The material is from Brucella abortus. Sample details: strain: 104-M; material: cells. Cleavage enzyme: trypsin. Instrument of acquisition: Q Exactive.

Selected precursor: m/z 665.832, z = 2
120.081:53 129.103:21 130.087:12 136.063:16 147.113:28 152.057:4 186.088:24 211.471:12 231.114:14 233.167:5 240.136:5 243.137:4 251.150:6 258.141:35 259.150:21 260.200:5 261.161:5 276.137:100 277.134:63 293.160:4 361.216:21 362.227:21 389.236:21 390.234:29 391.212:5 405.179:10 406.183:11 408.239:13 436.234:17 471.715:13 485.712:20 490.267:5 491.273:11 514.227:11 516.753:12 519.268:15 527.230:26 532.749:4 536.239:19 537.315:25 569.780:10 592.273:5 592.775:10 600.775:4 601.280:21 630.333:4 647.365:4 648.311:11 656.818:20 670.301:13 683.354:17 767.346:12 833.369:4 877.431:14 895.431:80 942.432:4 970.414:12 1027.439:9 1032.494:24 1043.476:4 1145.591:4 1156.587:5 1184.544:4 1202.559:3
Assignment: ANIHPDYHTIK plus a sodium ion in place of a proton (+21.982 Da), site not determined (probable)
Peak identities: [(129.103, "y1-H2O"), (130.087, "y1-NH3"), (147.113, "y1"), (186.088, "b2"), (258.141, "b5-H2O 2+"), (260.200, "y2"), (408.239, "a4"), (436.234, "b4"), (485.712, "b8 2+"), (516.753, "y8 2+"), (527.230, "b9-H2O 2+"), (536.239, "b9 2+"), (592.775, "b10 2+"), (656.818, "parent-H2O 2+"), (670.301, "b6"), (833.369, "b7"), (877.431, "y7-H2O"), (895.431, "y7"), (970.414, "b8"), (1032.494, "y8"), (1145.591, "y9"), (1184.544, "b10")]